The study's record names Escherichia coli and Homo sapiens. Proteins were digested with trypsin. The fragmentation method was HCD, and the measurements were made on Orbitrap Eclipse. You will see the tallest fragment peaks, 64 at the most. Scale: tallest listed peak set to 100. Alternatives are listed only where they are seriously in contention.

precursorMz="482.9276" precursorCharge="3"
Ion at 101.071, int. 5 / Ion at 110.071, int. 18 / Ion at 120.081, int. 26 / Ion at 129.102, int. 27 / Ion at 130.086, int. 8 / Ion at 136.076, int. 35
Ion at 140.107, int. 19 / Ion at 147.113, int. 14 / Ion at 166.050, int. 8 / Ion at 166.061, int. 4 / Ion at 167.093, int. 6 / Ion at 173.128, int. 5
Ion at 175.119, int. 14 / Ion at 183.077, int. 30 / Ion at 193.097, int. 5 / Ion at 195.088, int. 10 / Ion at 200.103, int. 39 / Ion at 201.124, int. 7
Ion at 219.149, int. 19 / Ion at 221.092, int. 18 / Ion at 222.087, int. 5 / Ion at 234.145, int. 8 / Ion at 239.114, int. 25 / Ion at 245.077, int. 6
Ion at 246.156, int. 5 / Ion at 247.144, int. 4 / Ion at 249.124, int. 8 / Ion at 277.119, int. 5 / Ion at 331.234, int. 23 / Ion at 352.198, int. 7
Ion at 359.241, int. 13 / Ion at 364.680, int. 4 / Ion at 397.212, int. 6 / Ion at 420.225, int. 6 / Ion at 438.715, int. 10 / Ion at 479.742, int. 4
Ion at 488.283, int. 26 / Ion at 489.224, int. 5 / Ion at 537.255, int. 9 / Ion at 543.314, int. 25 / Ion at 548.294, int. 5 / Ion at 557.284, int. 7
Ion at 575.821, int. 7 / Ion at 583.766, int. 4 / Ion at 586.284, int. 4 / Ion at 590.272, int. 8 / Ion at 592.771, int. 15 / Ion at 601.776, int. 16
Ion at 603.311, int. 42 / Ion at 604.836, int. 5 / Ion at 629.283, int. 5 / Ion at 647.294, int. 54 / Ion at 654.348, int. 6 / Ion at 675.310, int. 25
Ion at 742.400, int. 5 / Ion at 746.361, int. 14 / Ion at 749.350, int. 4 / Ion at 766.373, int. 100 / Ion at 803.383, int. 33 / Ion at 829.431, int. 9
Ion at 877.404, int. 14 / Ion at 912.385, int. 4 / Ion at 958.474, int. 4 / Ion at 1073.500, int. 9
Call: THLSLSHQPDK[Propionyl]K
Match probability: 40%
Runners-up: other (60%)
Neutral mass: 1445.761 Da
Explained peaks: 147.11 y1, 331.23 y2, 543.31 y4, 548.29 y9²⁺, 604.84 y10²⁺, 239.11 b2, 352.20 b3, 129.10 y1-H2O, 130.09 y1-NH3, 654.35 y5-NH3, 101.07 immonium Q, 110.07 immonium H